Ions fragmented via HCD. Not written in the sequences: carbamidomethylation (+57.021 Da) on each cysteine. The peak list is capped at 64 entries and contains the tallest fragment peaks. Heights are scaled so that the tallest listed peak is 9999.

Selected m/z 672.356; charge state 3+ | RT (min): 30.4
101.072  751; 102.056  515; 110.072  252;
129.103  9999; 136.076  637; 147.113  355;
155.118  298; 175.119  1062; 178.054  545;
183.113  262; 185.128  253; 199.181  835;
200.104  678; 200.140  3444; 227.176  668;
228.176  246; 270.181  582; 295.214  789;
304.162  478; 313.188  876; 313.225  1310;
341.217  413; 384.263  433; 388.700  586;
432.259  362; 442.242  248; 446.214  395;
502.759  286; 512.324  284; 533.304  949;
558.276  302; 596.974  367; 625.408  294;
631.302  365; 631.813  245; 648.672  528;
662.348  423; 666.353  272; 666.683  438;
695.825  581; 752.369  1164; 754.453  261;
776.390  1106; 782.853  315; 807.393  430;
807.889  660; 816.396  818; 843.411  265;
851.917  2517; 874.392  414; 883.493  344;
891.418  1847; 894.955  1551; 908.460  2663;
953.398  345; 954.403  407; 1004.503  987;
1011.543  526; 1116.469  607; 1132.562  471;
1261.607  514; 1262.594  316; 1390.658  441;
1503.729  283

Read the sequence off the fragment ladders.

Precursor m/z = 672.356, charge = 3+, neutral mass = 2014.046 Da.

y series, C-terminal end first, starting from the mass of water plus a proton (19.018):
y1 175.119: +156.101 = R
y2 304.162: +129.043 = E
y3 432.259: +128.097 = K
y4 533.304: +101.045 = T
y5 662.348: +129.044 = E
y6 776.390: +114.042 = N
y7 891.418: +115.028 = D
y8 1004.503: +113.085 = L/I
y9 1132.562: +128.059 = Q
y10 1261.607: +129.045 = E
y11 1390.658: +129.051 = E
y12 1503.729: +113.071 = L/I
Interval from the last y ion to the full peptide (MH+): 511.32 = a gap that this step does not resolve

b ions: N-terminus first, starting mass one proton (1.007):
b2 200.140: +199.133 = a gap (could be A + K, in either order)
b3 313.225: +113.085 = L/I
b4 384.263: +71.038 = A
b5 512.324: +128.061 = Q
b6 625.408: +113.084 = L/I
b7 754.453: +129.045 = E
b8 883.493: +129.040 = E
b9 1011.543: +128.050 = Q

That gives {199.133}LAQLEEQLDNETKER; these steps do not settle the rest. Each L may be isoleucine.

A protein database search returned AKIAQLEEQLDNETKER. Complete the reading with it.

- AK: calculated 199.132, observed 199.133
Peptide mass: 2014.033 Da (calculated).

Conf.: 0.99
Peak labels: imm(Q) 101.072, imm(E) 102.056, y1 175.119, b2-NH3 183.113, internal IA 185.128, internal AQ 200.104, b2 200.140, b3-H2O 295.214, y2 304.162, internal IAQ 313.188, b3 313.225, b4 384.263, y6++ 388.700, y3 432.259, b8++ 442.242, y7++ 446.214, y8++ 502.759, b5 512.324, y4 533.304, y9-NH3++ 558.276, b6 625.408, y10++ 631.302, y16+++ 648.672, y5 662.348, parent-H2O+++ 666.353, parent-NH3+++ 666.683, y11++ 695.825, y12++ 752.369, b7 754.453, y6 776.390, y13-H2O++ 807.393, y13-NH3++ 807.889, y13++ 816.396, y14-NH3++ 843.411, y14++ 851.917, y7-NH3 874.392, b8 883.493, y7 891.418, y15++ 908.460, y8 1004.503, b9 1011.543, y9 1132.562, y10 1261.607, y11 1390.658, y12 1503.729